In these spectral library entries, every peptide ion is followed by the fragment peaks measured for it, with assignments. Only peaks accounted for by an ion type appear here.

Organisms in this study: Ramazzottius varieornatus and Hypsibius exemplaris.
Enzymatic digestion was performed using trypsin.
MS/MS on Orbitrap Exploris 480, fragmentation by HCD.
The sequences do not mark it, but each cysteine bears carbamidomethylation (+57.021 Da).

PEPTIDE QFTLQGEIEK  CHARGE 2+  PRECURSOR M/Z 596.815
129.1022 -> 0.18 "y1-H2O"
130.0862 -> 0.16 "y1-NH3"
147.1128 -> 0.31 "y1"
187.0718 -> 0.05 "GE internal"
187.1440 -> 0.20 "TL-CO internal"
215.1389 -> 0.11 "TL internal"
242.1495 -> 0.06 "LQ internal"
243.1344 -> 0.06 "EI internal"
248.1396 -> 0.51 "a2"
258.1209 -> 0.10 "b2-H2O"
258.1459 -> 0.17 "y2-H2O"
259.1078 -> 0.08 "b2-NH3"
300.1553 -> 0.03 "GEI internal"
359.1700 -> 0.12 "b3-H2O"
360.1557 -> 0.34 "b3-NH3"
377.1824 -> 0.09 "b3"
389.2396 -> 0.24 "y3"
400.2205 -> 0.04 "TLQG internal"
472.2547 -> 0.08 "b4-H2O"
473.2423 -> 0.06 "b4-NH3"
490.2668 -> 0.03 "b4"
518.2817 -> 0.07 "y4"
575.3040 -> 0.78 "y5"
587.8100 -> 1.00 "p-H2O++"
600.3193 -> 0.11 "b5-H2O"
657.3361 -> 0.05 "b6-H2O"
658.3192 -> 0.06 "b6-NH3"
685.3553 -> 0.09 "y6-H2O"
686.3372 -> 0.44 "y6-NH3"
703.3629 -> 0.59 "y6"
786.3781 -> 0.29 "b7-H2O"
816.4465 -> 0.47 "y7"
899.4648 -> 0.17 "b8-H2O"
917.4943 -> 0.84 "y8"
1028.5150 -> 0.16 "b9-H2O"
1064.5667 -> 0.13 "y9"
Match probability: 99%

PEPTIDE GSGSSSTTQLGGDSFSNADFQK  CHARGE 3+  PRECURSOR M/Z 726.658
184.0723 -> 0.13 "b3-H2O"
202.0822 -> 0.11 "b3"
203.0647 -> 0.06 "DS internal"
207.1130 -> 0.13 "SF-CO internal"
230.0770 -> 0.15 "GGD internal"
230.1135 -> 0.09 "TQ internal"
235.1087 -> 0.07 "SF internal"
257.1605 -> 0.09 "y2-H2O"
258.1447 -> 0.08 "y2-NH3"
271.1049 -> 0.06 "b4-H2O"
275.1705 -> 0.16 "y2"
289.1164 -> 0.09 "b4"
317.1084 -> 0.10 "GGDS internal"
343.1603 -> 0.07 "LGGD internal"
358.1360 -> 0.10 "b5-H2O"
422.2408 -> 0.25 "y3"
537.2671 -> 0.23 "y4"
608.3029 -> 0.28 "y5"
647.2606 -> 0.10 "b8-H2O"
705.3256 -> 0.07 "y6-NH3"
722.3441 -> 0.36 "y6"
775.3212 -> 0.21 "b9-H2O"
792.3427 -> 0.06 "y7-NH3"
793.3354 -> 0.16 "b9"
809.3804 -> 1.00 "y7"
888.4185 -> 0.13 "b10-H2O"
945.4372 -> 0.08 "y18++"
956.4460 -> 0.31 "y8"
1043.4819 -> 0.22 "y9"
1158.5087 -> 0.08 "y10"
1204.5123 -> 0.10 "b14-H2O"
1215.5210 -> 0.10 "y11"
1216.5205 -> 0.10 "y11 M+1"
1255.5266 -> 0.11 "y12-NH3"
1272.5533 -> 0.37 "y12"
1385.6478 -> 0.08 "y13"
Match probability: 99%

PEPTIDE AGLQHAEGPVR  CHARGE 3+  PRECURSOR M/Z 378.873
129.0658 -> 0.37 "b2"
143.1177 -> 0.46 "GL-CO internal"
171.1135 -> 0.24 "GL internal"
175.1192 -> 0.43 "y1"
383.2064 -> 0.50 "y7++"
428.2644 -> 0.46 "y4"
438.2275 -> 0.39 "y8-H2O++"
438.7245 -> 0.65 "y8-NH3++"
507.2772 -> 0.17 "b5"
532.2870 -> 0.75 "y10++"
557.3035 -> 0.56 "y5"
628.3369 -> 1.00 "y6"
765.4008 -> 0.69 "y7"
Match probability: 99%

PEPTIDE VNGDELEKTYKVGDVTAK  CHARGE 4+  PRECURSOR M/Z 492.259
172.0723 -> 0.34 "NG internal"
173.0562 -> 0.25 "GD internal"
186.1241 -> 0.12 "a2"
197.0925 -> 0.23 "b2-NH3"
201.1236 -> 0.15 "y2-NH3"
214.1194 -> 0.21 "b2"
215.1391 -> 0.17 "EL-CO internal"
218.1501 -> 0.38 "y2"
243.1346 -> 0.10 "EL internal"
258.1455 -> 0.10 "y5-H2O++"
272.1230 -> 0.10 "VGD internal"
287.1002 -> 0.13 "NGD internal"
302.0991 -> 0.24 "GDE internal"
319.1978 -> 0.24 "y3"
409.2426 -> 0.15 "y8++"
418.2690 -> 0.32 "y4"
541.2993 -> 0.26 "y10++"
584.9703 -> 0.49 "y16+++"
585.3060 -> 0.59 "y16+++ M+1"
590.3162 -> 1.00 "y6"
605.3434 -> 0.35 "y11++"
622.9863 -> 0.39 "y17+++"
661.3591 -> 0.17 "y12-NH3++"
669.8691 -> 0.42 "y12++"
689.3844 -> 0.87 "y7"
726.4126 -> 0.51 "y13++"
781.9287 -> 0.15 "y14-H2O++"
782.4204 -> 0.11 "y14-NH3++"
790.9251 -> 0.30 "y14++"
817.4753 -> 0.27 "y8"
848.4493 -> 0.21 "y15++"
848.9457 -> 0.25 "y15++ M+1"
876.9518 -> 0.39 "y16++"
980.5392 -> 0.25 "y9"
1081.5962 -> 0.22 "y10"
Match probability: 99%